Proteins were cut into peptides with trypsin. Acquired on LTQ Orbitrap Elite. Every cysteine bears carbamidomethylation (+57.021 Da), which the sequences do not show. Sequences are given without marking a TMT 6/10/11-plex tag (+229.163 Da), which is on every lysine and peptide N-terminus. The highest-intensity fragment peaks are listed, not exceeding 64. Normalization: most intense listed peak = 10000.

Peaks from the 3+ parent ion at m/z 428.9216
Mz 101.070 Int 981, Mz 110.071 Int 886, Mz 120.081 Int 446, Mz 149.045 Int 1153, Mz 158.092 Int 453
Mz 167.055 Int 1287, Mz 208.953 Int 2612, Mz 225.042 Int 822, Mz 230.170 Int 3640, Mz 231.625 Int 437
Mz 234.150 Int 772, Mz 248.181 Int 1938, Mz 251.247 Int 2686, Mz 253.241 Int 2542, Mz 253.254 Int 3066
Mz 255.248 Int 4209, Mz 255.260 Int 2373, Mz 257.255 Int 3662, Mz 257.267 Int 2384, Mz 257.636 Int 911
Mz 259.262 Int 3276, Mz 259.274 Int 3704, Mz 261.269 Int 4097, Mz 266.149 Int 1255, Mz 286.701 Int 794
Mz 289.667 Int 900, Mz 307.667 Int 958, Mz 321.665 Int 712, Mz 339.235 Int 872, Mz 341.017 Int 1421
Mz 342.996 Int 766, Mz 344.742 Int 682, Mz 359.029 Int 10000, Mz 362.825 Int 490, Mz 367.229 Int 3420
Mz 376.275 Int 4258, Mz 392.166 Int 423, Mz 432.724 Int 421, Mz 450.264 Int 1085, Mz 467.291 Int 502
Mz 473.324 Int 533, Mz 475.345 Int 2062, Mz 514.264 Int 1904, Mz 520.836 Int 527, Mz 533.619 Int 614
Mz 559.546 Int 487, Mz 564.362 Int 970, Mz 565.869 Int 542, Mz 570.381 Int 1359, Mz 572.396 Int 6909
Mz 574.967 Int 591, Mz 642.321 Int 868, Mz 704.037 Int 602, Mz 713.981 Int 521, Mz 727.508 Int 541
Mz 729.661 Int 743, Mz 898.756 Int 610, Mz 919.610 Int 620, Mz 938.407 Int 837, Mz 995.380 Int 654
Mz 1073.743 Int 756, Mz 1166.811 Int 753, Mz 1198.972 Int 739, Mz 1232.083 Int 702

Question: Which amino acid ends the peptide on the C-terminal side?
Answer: K, that is, lysine.

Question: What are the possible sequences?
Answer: HM[+15.9949]QAPVK
Assignment confidence: very high, 99%

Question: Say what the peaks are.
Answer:
572.40 → y3+
376.28 → y1+
230.17 → cleaved tag
367.23 → b1+
475.35 → y2+
514.26 → b2+
450.26 → b2-CH4SO+
101.07 → Q immonium
257.64 → b2++
110.07 → H immonium
339.24 → a1+
642.32 → b3+
286.70 → y3++
321.67 → b3++

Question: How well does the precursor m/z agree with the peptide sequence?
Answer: The calculated m/z comes out at 428.9215, for an error of +0.3 ppm.

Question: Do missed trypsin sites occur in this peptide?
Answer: Count: 0.

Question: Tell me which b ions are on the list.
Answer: b1, b2 and b3.

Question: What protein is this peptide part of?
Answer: Uncharacterized protein (MGAL_10B016697, A0A8B6FPE6), residues 68 to 74.